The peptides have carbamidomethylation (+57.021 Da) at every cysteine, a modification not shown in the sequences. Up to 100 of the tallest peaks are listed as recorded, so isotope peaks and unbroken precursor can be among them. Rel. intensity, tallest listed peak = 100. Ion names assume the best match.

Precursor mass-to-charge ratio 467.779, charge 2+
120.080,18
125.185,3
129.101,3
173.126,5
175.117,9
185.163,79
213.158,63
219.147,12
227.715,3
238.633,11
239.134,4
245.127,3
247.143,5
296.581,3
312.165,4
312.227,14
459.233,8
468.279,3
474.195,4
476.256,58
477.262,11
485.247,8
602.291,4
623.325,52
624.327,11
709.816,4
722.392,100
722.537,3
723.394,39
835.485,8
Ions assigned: 175.117: y1 +R, 476.256: y4 +PFG, 238.633: y4(2+), 623.325: y5 +F, 312.165: y5(2+), 722.392: y6 +V, 835.485: y7 +I, 213.158: b2 +VI, 312.227: b3 +V, 459.233: y4-17, 185.163: a2, 219.147: internal VF-28, 245.127: internal FP, 247.143: internal VF, 120.080: immonium F, 239.134: y4(2+) isotope, 477.262: y4 isotope, 624.327: y5 isotope, 723.394: y6 isotope
Sequences that fit: {"VIVFPFGR": "toss-up, 60%", "VLVFPFGR": "toss-up, 40%"}
Neutral mass: 933.543 Da

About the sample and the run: Protease used: trypsin. Instrument used: Orbitrap Exploris 480. Fragmentation used: HCD.